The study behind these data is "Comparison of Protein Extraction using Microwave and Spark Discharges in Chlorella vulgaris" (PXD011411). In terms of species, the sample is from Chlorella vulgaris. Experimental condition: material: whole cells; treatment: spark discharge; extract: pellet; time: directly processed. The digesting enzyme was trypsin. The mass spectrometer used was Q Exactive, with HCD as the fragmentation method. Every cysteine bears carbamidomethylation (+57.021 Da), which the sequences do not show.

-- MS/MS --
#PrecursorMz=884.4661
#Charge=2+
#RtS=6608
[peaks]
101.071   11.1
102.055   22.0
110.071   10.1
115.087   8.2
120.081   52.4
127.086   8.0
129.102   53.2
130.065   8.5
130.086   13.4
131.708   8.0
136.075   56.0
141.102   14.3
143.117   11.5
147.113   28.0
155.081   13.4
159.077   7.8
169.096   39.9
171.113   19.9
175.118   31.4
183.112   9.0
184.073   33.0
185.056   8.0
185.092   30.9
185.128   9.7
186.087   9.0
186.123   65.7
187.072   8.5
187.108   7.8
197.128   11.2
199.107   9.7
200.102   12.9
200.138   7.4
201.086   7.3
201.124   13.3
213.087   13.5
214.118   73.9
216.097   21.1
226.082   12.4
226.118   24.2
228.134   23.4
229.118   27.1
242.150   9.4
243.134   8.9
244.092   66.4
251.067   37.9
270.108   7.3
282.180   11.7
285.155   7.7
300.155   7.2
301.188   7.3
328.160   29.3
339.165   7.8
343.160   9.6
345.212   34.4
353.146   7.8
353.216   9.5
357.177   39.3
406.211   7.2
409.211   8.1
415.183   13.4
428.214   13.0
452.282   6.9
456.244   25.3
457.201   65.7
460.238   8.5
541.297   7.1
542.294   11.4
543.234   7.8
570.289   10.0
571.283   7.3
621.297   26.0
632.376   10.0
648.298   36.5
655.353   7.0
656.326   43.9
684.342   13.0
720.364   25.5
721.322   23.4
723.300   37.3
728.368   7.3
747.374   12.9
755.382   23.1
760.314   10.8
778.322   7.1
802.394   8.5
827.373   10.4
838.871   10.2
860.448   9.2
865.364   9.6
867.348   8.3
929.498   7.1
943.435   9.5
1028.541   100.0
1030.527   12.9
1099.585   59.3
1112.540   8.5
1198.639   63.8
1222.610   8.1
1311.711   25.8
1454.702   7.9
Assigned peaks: y1 at 147.11, y3 at 345.21, y4 at 460.24, y6 at 648.30, y7 at 747.37, y8 at 860.45, y10 at 1028.54, y11 at 1099.59, y12 at 1198.64, y13 at 1311.71, b2 at 214.12, b3 at 328.16, b4 at 457.20, b5 at 570.29, y1-H2O at 129.10, y1-NH3 at 130.09, a2 at 186.12, a5 at 542.29, internal PAL at 282.18, internal NEI-H2O at 339.17, internal VNE at 343.16, internal APAL at 353.22, internal NEI at 357.18, internal VNEI at 456.24, imm. E at 102.06
Leading candidate: NVNEIVAPALVGMDPTK, probability 99%
Modifications: none
Error: -3.4 ppm
Explained intensity: 41%
Bond coverage: 12 of 16
Source protein: phosphopyruvate hydratase (D9Q98_009541, A0A9D4TFD6)
Precursor neutral mass: 1766.918 Da
Residues the ladder does not order: N1-V2, P8-A9, G12-M13, P15-T16